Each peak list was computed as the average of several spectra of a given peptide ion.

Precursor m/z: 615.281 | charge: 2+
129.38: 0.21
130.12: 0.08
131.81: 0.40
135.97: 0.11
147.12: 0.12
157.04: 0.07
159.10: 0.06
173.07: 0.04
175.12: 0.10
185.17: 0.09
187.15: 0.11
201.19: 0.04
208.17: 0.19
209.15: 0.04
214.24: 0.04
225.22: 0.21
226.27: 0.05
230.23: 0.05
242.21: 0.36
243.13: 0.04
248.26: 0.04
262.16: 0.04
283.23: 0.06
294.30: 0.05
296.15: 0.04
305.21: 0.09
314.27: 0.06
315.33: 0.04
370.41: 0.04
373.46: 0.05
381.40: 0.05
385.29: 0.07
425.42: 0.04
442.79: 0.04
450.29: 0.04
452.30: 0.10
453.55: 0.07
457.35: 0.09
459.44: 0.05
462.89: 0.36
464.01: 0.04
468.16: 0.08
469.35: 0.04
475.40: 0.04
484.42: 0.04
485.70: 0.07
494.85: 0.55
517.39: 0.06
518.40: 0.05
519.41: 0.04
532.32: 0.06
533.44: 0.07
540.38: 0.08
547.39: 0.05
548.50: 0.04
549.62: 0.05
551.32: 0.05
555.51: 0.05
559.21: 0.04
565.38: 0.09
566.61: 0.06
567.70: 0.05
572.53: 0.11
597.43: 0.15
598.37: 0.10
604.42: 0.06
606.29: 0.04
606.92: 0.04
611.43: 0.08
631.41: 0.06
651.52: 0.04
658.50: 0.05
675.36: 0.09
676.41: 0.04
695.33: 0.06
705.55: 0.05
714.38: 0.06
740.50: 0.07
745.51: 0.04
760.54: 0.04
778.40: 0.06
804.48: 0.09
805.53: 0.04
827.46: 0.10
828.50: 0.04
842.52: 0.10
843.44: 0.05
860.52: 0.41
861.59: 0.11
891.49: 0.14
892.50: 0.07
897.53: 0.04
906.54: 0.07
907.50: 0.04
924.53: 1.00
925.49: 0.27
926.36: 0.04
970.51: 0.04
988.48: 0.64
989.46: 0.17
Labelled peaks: 147.12: y1+; 294.30: y2+; 457.35: y3+; 604.42: y4+; 675.36: y5+; 804.48: y6+; 891.49: y7+; 988.48: y8+; 494.85: y8++; 242.21: b2+; 130.12: y1-NH3+; 970.51: y8-H2O+; 225.22: b2-NH3+; 214.24: a2+; 135.97: immonium Y; 676.41: y5+ 13C; 805.53: y6+ 13C; 892.50: y7+ 13C; 989.46: y8+ 13C
Assignment: LQPSEAM[+15.9949]YM[+15.9949]K (0.99)
Mods: oxidation on M7 and oxidation on M9
Elemental formula: C52H84N12O18S2
Intensity explained: 29%
Bonds covered: 8 of 9
Residues whose order the peaks leave open: L1-Q2

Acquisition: The sample material stems from Zea mays. Fragmentation used: HCD. Low-resolution MS/MS; allow 0.5 m/z on fragment masses.